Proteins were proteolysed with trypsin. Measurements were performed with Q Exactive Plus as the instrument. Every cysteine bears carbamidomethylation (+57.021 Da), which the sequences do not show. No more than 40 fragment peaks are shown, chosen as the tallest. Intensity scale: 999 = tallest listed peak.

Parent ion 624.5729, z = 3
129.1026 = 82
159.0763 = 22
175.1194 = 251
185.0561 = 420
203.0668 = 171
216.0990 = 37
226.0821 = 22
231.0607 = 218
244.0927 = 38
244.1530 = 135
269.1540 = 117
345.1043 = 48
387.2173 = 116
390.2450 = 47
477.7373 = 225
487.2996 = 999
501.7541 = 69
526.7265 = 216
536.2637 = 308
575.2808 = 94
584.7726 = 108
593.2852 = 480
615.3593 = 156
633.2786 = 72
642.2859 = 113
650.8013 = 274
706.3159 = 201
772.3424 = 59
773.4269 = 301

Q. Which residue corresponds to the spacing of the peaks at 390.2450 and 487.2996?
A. They sit 97.0546 apart, and that matches proline (P) (residue mass 97.0528).

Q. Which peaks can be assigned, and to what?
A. y_1 +R (175.1194); y_3 +SK (390.2450); y_4 +P (487.2996); y_4^2+ (244.1530); y_5 +Q (615.3593); y_7 +GT (773.4269); y_7^2+ (387.2173); y_9^2+ +ND (501.7541); b_2 +DD (231.0607); b_3 +N (345.1043); y_10-H3PO4^2+ (536.2637); y_11-H3PO4^2+ (593.2852); y_12-H3PO4^2+ (650.8013); y_14-H3PO4^2+ (772.3424); a_2 (203.0668); int GT (159.0763); int NE-CO (216.0990); int NE-H2O (226.0821); int NE (244.0927)

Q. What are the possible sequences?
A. DDNEDNS(+79.97)NDGTQPSKR
Assignment confidence: 99%
Close rivals: none close

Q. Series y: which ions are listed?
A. y1, y3, y4, y5, y7 and y9.

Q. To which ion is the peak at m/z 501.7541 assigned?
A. The ion observed at m/z 501.7541 is y_9^2+. It represents the last 9 residues (NDGTQPSKR), charge 2+.

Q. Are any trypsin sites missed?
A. 1 altogether: after K15.